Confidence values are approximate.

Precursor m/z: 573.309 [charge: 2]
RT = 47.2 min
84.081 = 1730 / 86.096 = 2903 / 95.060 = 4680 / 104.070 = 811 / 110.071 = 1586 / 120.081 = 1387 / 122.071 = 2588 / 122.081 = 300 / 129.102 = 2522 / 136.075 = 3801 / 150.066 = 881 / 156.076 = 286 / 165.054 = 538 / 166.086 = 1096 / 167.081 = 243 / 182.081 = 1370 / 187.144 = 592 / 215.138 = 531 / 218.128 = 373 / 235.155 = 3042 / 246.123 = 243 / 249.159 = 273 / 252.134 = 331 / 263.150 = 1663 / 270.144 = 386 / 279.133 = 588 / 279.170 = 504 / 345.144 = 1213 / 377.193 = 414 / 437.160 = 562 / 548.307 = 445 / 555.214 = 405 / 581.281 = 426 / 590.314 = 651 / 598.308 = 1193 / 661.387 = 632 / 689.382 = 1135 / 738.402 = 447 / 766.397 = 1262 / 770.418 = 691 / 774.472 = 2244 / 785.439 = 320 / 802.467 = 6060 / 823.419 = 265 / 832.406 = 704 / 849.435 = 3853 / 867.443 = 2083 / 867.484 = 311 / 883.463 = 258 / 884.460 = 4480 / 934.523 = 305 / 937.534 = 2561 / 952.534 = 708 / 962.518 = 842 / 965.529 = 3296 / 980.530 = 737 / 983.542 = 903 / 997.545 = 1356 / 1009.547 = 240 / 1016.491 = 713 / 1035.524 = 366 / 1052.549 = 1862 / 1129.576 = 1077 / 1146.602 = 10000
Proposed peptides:
1. KAFNHPATLF | good, 90%
Elemental formula: C55H80N14O13
Taxon: Homo sapiens
Peak identities:
- b8-H2O, 849.435
- imm. L/I, 86.096
- b8, 867.443
- imm. K-NH3, 84.081
- imm. H, 110.071
- imm. F, 120.081
- b7, 766.397
- b5, 598.308
- y1, 166.086
- b9-H2O, 962.518
- b9, 980.530
- a9, 952.534
- y2, 279.170
- a7, 738.402
- y5, 548.307
- b5-NH3, 581.281
- int. PAT, 270.144
- int. PAT-H2O, 252.134

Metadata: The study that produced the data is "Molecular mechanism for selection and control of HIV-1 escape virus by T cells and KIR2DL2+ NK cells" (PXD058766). Species listed for the study: Homo sapiens and Human immunodeficiency virus 1. Sample details: strain: CD4.221-C*12:02; material: B lymphoblastoid cells; treatment: HIV-1 NL4-3 infection; genotype: virus wild type; time: 3 days post infection; extract: HLA class I peptides (W6/32 immunoprecipitation); fraction: odd fraction pool. These peptides were analyzed without prior protease digestion. MS instrument: Q Exactive HF.